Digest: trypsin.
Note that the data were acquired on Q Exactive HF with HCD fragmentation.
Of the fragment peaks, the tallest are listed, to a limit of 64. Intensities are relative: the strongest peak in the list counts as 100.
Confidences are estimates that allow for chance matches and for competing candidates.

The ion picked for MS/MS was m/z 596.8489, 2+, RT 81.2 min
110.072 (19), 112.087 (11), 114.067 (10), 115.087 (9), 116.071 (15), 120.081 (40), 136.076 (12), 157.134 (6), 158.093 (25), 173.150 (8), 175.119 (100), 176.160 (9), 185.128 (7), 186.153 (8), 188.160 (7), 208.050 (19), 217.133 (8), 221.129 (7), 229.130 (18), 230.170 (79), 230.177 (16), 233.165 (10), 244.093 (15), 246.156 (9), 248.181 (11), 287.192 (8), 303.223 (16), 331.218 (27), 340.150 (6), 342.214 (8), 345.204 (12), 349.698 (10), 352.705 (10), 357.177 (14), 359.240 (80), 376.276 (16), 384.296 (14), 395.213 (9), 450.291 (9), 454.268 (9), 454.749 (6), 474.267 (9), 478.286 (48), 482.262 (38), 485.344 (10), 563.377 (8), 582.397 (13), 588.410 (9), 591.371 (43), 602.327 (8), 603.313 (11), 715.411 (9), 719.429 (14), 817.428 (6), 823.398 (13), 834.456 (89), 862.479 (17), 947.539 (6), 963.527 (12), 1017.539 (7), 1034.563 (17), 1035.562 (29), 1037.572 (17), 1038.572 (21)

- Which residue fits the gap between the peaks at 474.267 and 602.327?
  Here the gap is 128.060, a match for glutamine (Q) with its residue mass of 128.059.

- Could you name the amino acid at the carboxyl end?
  The residue is arginine (R).

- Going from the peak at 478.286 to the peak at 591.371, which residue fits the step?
  Here the gap is 113.085, a match for leucine or isoleucine (L/I) with its residue mass of 113.084.

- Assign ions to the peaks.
  175.119 -> y1+; 246.156 -> y2+; 359.240 -> y3+; 474.267 -> y4+; 602.327 -> y5+; 715.411 -> y6+; 862.479 -> y7+; 331.218 -> b1+; 478.286 -> b2+; 591.371 -> b3+; 719.429 -> b4+; 834.456 -> b5+; 947.539 -> b6+; 158.093 -> y1-NH3+; 229.130 -> y2-NH3+; 342.214 -> y3-NH3+; 349.698 -> y6-NH3++; 817.428 -> b5-NH3+; 303.223 -> a1+; 450.291 -> a2+; 563.377 -> a3+; 157.134 -> internal LA-CO; 185.128 -> internal LA; 244.093 -> internal QD; 357.177 -> internal LQD; 112.087 -> Imm-R-NH3; 120.081 -> Imm-F; 230.170 -> cleaved tag

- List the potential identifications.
  (tmt)-TFLQDLAR (very strong)

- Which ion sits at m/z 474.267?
  At m/z 474.267 the ion is y4+, which denotes the last 4 residues (DLAR), charge 1+.

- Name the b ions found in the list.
  b1, b2, b3, b4, b5 and b6.

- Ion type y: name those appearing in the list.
  y1, y2, y3, y4, y5, y6 and y7.